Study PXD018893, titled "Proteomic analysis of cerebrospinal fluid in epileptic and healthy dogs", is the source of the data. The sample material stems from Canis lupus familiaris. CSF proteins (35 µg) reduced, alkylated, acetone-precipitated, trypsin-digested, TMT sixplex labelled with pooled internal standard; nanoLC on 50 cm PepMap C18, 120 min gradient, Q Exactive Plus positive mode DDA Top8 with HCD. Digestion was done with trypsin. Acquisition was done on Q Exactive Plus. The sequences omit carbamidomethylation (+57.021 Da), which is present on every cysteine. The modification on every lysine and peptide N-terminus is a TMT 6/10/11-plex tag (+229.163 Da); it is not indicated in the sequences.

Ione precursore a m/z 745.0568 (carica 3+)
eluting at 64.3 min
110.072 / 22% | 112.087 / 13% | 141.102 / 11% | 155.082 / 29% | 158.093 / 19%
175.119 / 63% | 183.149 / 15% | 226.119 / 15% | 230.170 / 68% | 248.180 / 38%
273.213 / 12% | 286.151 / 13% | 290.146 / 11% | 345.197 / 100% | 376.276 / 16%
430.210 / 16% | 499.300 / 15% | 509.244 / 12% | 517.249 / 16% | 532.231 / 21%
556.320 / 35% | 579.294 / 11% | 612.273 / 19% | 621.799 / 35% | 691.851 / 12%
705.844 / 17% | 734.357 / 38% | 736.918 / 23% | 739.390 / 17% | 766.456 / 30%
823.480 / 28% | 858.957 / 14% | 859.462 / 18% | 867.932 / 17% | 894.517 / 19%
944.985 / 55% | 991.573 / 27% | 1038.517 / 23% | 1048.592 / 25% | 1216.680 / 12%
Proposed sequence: N[Deamidated]GDRGETGPAGPAGPIGPVGAR
Conf.: 99%
Modifications: deamidation on N1
Formula: C91[13C]4H154N29[15N]O32
Monoisotopic mass: 2232.1450 Da
Share of listed intensity explained: 75%
Bond coverage: 12 of 21
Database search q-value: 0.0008
Precursor neutral mass: 2232.149 Da
Order taken from the database: G2-D3, R4-E6, T7-G8, P9-A10, P15-I16, P18-A21
Peaks accounted for: 175.119 [y1]; 499.300 [y5]; 556.320 [y6]; 766.456 [y8]; 823.480 [y9]; 894.517 [y10]; 991.573 [y11]; 1048.592 [y12]; 1216.680 [y14]; 858.957 [y19^2+]; 944.985 [y21^2+]; 345.197 [b1]; 517.249 [b3]; 430.210 [b6^2+]; 509.244 [b8^2+]; 621.799 [b11^2+]; 705.844 [b13^2+]; 734.357 [b14^2+]; 867.932 [b17^2+]; 158.093 [y1-17]; 286.151 [y3-17]; 155.082 [int(GP)]; 226.119 [int(GPA)]; 112.087 [imm(R-17)]; 230.170 [tag ion]; 859.462 [y19^2+ isotope]